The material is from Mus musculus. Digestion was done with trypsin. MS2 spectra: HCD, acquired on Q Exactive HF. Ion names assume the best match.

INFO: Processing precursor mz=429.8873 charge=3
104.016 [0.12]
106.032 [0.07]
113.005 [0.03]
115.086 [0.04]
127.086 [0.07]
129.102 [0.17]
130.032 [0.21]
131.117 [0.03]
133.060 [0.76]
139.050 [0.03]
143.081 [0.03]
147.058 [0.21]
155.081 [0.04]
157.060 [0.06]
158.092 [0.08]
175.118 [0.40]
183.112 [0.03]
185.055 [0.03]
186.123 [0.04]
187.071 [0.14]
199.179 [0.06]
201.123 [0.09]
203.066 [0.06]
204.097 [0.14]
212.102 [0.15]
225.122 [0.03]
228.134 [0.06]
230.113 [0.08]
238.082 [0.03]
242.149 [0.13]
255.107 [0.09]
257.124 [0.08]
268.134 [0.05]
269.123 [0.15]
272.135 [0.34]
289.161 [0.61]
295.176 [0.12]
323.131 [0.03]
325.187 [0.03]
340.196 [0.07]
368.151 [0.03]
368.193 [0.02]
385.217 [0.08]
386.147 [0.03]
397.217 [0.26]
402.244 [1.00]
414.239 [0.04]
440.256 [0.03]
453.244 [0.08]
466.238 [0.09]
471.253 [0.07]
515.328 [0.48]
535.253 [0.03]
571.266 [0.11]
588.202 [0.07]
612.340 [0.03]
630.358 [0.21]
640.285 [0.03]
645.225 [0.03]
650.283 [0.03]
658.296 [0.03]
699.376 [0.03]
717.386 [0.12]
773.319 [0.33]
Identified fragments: 175.12 -> y1, 289.16 -> y2, 402.24 -> y3, 515.33 -> y4, 630.36 -> y5, 717.39 -> y6, 186.12 -> b2, 340.20 -> b4, 397.22 -> b5, 571.27 -> b6, 658.30 -> b7, 773.32 -> b8, 158.09 -> y1-NH3, 272.14 -> y2-NH3, 385.22 -> y3-NH3, 612.34 -> y5-H2O, 699.38 -> y6-H2O, 640.29 -> b7-H2O, 127.09 -> int GP-CO, 155.08 -> int GP, 185.06 -> int SD-H2O, 203.07 -> int SD, 212.10 -> int GPG, 228.13 -> int LN, 269.12 -> int GPGG, 386.15 -> int PGGC[+71.0371], 588.20 -> int PGGC[+71.0371]SD
Leading candidate: KGPGGC[+71.0371]SDLLNR
Confidence: 90%
Molecular formula: C52H90N18O18S
Calculated mass: 1286.6401 Da
Mass error: -0.0 ppm
Share of listed intensity explained: 59%
Bonds covered: 9 of 11
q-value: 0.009
Measured neutral mass: 1286.640 Da